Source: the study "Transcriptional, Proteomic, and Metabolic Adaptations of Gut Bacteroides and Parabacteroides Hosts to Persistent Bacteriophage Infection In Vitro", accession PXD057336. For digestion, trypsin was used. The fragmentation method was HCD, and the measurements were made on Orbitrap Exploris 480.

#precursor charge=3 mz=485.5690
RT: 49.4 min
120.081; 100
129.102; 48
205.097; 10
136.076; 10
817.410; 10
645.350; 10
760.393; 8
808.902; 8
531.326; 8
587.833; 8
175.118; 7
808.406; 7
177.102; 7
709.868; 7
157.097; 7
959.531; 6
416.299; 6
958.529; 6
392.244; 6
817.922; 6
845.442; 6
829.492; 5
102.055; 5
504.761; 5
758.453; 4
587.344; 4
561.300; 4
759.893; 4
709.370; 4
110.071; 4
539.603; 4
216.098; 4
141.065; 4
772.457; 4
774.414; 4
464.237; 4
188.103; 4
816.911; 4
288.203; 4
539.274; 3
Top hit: ADM[+15.9949]LYAEIDRNK
Assignment confidence: 90%
Modified residues: oxidation on M3; Molecular formula: C61H99N17O22S; Calculated mass: 1453.6871 Da; Mass error: -1.3 ppm; Bonds covered: 4 of 11; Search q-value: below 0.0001
Identified fragments: 774.414 y(6), 845.442 y(7), 504.761 y(8) 2+, 561.300 y(9) 2+, 129.102 y(1)-H2O, 464.237 precursor-CH4SO 3+, 102.055 immonium E, 136.076 immonium Y
Apparently also in the isolation window: FGVNTEDSKEANIDKLR (4+, m/z 484.75): 175.118 y(1), 205.097 b(2), 288.203 y(2), 416.299 y(3), 531.326 y(4), 758.453 y(6), 829.492 y(7), 958.529 y(8)